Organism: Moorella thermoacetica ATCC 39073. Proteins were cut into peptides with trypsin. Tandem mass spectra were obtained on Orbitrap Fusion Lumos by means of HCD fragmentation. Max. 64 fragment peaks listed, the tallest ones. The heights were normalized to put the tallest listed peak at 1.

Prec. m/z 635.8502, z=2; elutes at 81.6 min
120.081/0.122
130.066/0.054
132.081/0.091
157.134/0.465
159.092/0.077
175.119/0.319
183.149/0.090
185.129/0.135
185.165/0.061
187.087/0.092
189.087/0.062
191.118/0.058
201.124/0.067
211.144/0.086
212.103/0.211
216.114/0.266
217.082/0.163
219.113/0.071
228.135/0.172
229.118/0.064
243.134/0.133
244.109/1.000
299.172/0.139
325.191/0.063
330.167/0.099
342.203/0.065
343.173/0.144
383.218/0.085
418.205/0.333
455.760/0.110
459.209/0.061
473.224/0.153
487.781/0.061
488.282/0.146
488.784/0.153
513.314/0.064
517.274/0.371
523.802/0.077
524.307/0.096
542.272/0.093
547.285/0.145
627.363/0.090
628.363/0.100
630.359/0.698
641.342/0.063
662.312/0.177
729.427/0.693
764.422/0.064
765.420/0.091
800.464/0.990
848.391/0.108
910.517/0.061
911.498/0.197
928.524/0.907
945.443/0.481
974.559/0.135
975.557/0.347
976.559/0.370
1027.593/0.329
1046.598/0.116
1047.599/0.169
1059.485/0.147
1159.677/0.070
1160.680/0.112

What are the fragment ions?
244.109,b2
800.464,y8
928.524,y9
630.359,y6
729.427,y7
517.274,y5
418.205,y4
1027.593,y10
175.119,y1
216.114,a2
911.498,y9-NH3
228.135,int(VQ)
343.173,y3-H2O
299.172,int(VQA)
455.760,y9-H2O(2+)
542.272,b5
159.092,imm. W
641.342,b6
910.517,b9

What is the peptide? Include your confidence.
  GWVQAVIVGADR, 99%

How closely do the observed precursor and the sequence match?
The theoretical m/z is 635.8488, which gives an error of +2.3 ppm.

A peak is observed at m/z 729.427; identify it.
mz=729.427; ion=y7; description=the last 7 residues (VIVGADR), charge 1+

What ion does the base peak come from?
The peak at m/z 244.109 is b2: the first 2 residues (GW), charge 1+.